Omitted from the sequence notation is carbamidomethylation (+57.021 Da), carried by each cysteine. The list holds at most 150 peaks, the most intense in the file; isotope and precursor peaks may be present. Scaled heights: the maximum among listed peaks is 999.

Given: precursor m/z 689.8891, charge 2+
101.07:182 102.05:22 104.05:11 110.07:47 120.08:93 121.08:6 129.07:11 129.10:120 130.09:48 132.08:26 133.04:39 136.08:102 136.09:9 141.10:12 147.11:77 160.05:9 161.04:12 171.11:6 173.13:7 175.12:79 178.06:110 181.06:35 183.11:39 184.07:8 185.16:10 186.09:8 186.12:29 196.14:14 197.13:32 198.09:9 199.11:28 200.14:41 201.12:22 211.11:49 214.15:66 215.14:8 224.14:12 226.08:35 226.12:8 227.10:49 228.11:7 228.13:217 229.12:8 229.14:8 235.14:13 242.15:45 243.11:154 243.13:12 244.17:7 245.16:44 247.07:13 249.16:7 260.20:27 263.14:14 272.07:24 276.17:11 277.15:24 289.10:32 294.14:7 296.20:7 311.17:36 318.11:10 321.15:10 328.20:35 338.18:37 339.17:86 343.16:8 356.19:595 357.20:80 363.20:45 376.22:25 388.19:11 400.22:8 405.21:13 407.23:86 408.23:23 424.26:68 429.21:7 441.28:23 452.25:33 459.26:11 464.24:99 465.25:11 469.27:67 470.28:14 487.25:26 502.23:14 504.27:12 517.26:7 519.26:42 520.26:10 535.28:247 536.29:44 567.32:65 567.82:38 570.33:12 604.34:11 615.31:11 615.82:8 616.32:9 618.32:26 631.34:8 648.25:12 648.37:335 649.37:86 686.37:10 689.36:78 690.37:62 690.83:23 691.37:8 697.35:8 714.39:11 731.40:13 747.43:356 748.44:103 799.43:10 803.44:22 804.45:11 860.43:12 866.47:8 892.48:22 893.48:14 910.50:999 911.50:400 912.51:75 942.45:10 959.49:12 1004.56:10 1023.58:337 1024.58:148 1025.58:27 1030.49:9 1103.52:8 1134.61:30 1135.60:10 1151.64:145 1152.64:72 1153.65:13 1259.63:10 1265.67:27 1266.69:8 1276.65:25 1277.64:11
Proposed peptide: INQIYVIATSTR
Match confidence: 99%
Calculated mass: 1377.7616 Da
Error: +1.5 ppm
Share of listed intensity explained: 74%
Cleavages seen: 10 of 11
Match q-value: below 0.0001
Precursor neutral mass: 1377.764 Da
Residues whose order the peaks leave open: I1-N2
Assigned peaks:
  175.12 y1
  276.17 y2
  363.20 y3
  464.24 y4
  535.28 y5
  648.37 y6
  747.43 y7
  910.50 y8
  1023.58 y9
  1151.64 y10
  228.13 b2
  356.19 b3
  469.27 b4
  731.40 b6
  631.34 y6-NH3
  1134.61 y10-NH3
  567.32 y10-H2O²⁺
  211.11 b2-NH3
  338.18 b3-H2O
  339.17 b3-NH3
  452.25 b4-NH3
  615.31 b5-NH3
  200.14 a2
  328.20 a3
  441.28 a4
  214.15 int. QI-CO
  235.14 int. YV-CO
  242.15 int. QI
  243.11 int. NQ
  249.16 int. IY-CO
  263.14 int. YV
  277.15 int. IY
  376.22 int. IYV
  405.21 int. QIY
  519.26 int. NQIY
  101.07 immonium Q
  136.08 immonium Y
  229.14 b2 isotope
  357.20 b3 isotope
  465.25 y4 isotope
  470.28 b4 isotope
  520.26 int. NQIY isotope
  536.29 y5 isotope
  567.82 y10-H2O²⁺ isotope
  616.32 b5-NH3 isotope
  649.37 y6 isotope
  748.44 y7 isotope
  911.50 y8 isotope
  912.51 y8 2nd isotope
  1024.58 y9 isotope
  1025.58 y9 2nd isotope
  1152.64 y10 isotope
  1153.65 y10 2nd isotope

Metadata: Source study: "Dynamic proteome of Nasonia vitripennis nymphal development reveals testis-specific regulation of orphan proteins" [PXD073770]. The biological source of the sample is Nasonia vitripennis. Proteolysis was carried out with trypsin. Analysis was carried out on Q Exactive HF.